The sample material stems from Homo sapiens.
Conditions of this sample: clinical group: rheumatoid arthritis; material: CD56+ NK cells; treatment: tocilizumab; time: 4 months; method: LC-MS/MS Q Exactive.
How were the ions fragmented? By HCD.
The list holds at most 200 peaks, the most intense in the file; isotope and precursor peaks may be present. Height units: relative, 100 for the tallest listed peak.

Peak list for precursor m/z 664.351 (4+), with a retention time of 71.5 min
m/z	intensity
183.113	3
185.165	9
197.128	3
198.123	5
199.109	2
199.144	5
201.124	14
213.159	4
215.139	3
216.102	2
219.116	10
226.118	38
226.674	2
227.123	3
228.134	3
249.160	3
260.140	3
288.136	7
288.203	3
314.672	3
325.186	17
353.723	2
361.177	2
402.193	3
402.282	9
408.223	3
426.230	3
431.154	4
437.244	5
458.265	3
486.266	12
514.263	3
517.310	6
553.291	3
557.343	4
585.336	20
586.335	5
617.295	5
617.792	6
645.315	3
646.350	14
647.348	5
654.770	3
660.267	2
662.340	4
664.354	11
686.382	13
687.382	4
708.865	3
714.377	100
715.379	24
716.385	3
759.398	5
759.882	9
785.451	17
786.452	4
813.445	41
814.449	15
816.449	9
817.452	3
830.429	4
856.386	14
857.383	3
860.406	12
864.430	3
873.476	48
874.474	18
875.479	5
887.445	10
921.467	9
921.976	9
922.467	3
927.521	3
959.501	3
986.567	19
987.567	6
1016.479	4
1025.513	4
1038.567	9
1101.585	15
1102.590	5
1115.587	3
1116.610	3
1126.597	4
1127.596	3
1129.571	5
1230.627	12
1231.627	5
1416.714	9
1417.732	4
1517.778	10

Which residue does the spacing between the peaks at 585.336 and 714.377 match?
The spacing comes out at 129.041. That corresponds to glutamate (E), residue mass 129.043.

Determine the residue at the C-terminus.
R = arginine.

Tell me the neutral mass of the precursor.
2653.375 Da, where the mass equals 4 times (m/z − 1.00728).

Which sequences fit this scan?
- RETVVEVPQVTWEDIGGLEDVKR (confidence 99%)

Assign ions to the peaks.
183.113: internal-TV-H2O; 197.128: internal-VP; 198.123: internal-PQ-CO; 199.144: internal-VV; 201.124: internal-TV; 226.118: internal-PQ; 227.123: internal-PQ isotope; 228.134: internal-QV; 260.140: internal-TW-CO; 288.136: internal-TW; 314.672: y_5-H2O++; 325.186: internal-VPQ; 402.282: y_3; 431.154: internal-WED; 437.244: y_8++; 486.266: b_4; 517.310: y_4; 557.343: a_5; 585.336: b_5; 586.335: b_5 isotope; 646.350: y_5; 647.348: y_5 isotope; 664.354: prec++++; 686.382: a_6; 687.382: a_6 isotope; 708.865: y_12++; 714.377: b_6; 715.379: b_6 isotope; 716.385: b_6 2nd isotope; 785.451: a_7; 786.452: a_7 isotope; 813.445: b_7; 814.449: b_7 isotope; 816.449: y_7; 817.452: y_7 isotope; 864.430: y_15-NH3++; 873.476: y_8; 874.474: y_8 isotope; 875.479: y_8 2nd isotope; 921.467: y_16++; 921.976: y_16++ isotope; 986.567: y_9; 987.567: y_9 isotope; 1038.567: b_9; 1101.585: y_10; 1102.590: y_10 isotope; 1230.627: y_11; 1231.627: y_11 isotope; 1416.714: y_12; 1517.778: y_13

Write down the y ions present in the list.
y3, y4, y5, y7, y8, y9, y10, y11, y12, y13 and y16.

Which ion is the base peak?
The peak at m/z 714.377 comes from b_6, that is, the first 6 residues (RETVVE), charge 1+.

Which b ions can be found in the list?
b4, b5, b6, b7 and b9.